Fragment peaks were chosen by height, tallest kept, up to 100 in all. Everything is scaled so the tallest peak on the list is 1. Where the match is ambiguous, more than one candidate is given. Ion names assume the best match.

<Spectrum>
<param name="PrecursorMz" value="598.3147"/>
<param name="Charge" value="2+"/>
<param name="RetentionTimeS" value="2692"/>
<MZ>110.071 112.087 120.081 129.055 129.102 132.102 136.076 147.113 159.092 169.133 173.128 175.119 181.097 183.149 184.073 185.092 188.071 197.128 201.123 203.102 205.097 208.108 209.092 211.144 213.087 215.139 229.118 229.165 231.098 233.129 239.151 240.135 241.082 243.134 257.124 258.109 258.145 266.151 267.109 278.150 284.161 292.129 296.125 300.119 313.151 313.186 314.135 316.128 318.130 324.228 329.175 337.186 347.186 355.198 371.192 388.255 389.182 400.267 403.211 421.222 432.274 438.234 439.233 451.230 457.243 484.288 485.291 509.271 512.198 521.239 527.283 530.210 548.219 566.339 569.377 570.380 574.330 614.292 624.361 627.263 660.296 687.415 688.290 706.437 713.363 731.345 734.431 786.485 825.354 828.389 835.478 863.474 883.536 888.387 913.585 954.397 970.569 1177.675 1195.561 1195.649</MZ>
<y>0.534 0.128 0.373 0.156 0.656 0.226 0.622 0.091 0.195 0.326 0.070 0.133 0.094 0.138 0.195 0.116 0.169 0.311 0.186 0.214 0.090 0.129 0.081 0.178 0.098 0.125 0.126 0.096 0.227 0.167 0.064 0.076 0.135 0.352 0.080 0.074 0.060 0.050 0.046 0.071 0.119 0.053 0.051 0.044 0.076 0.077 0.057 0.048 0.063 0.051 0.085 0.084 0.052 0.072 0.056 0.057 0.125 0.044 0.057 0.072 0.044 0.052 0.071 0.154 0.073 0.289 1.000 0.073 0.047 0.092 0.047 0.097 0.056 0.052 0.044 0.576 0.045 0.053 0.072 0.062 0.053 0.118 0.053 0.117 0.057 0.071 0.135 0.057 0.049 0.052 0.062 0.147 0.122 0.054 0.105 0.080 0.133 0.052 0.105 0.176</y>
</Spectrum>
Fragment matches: 110.071 immonium H, 112.087 immonium R-NH3, 159.092 immonium W, 201.123 a2, 205.097 y1, 229.118 b2, 316.128 y2-NH3, 484.288 b4, 706.437 a6, 734.431 b6, 835.478 a7, 863.474 b7
Putative peptide: VEVRIHEQW
Confidence: 90%
Alternative assignments: none
Mods: none; Chemical formula: C54H82N16O15; Protein's organism: Homo sapiens; Residues the ladder does not order: V1-E2, V3-R4, I5-H6

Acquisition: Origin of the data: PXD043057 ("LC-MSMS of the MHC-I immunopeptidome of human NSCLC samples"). Derived from Homo sapiens. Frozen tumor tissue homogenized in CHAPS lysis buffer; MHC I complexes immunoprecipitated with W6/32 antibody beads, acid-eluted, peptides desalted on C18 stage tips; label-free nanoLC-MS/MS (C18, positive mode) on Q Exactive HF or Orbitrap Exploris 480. Sample details: material: lung tumor tissue; clinical group: non-small cell lung carcinoma; extract: MHC class I immunoprecipitation (W6/32), eluted peptides. Note that the peptides were measured with no protease digestion.